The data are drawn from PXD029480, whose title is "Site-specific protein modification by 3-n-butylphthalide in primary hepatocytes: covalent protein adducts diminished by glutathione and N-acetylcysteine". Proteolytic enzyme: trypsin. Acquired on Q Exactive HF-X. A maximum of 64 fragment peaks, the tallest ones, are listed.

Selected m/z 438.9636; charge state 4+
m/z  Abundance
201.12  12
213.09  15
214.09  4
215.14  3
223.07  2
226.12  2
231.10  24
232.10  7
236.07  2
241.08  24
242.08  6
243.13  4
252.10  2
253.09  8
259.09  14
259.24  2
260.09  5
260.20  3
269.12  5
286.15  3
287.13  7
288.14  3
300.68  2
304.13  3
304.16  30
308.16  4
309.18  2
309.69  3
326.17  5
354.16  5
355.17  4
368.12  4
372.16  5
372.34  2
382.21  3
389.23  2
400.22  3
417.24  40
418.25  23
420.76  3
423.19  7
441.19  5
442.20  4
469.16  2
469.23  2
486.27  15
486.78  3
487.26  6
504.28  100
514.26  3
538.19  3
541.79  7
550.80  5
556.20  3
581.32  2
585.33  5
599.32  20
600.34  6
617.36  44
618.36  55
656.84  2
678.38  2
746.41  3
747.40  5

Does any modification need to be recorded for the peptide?
No, none to report.

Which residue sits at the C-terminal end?
Arginine, written R.

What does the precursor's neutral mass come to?
Take the m/z, subtract 1.00728, multiply what remains by 4, and you get 1751.825 Da.

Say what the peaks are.
y2-H2O: 286.15
y2-NH3: 287.13
y2: 304.16
internal-DHD: 368.12
y3-NH3: 400.22
y3: 417.24
y7++: 420.76
y8++: 486.27
b5-H2O: 538.19
y9-H2O++: 541.79
y9++: 550.80
b5: 556.20
y5: 585.33
y10++: 599.32
y11++: 656.84

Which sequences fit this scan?
1. STDHDPEMVRPALER: very high

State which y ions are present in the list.
y2, y3, y5, y7, y8, y9, y10 and y11.

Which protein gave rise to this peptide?
Aldo-keto reductase family 1 member D1 (Akr1d1, P31210), residues 89 to 103.

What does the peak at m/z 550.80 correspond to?
The peak at m/z 550.80 is the ion y9++, which here means the last 9 residues (EMVRPALER), charge 2+.

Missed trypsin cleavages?
No missed cleavages.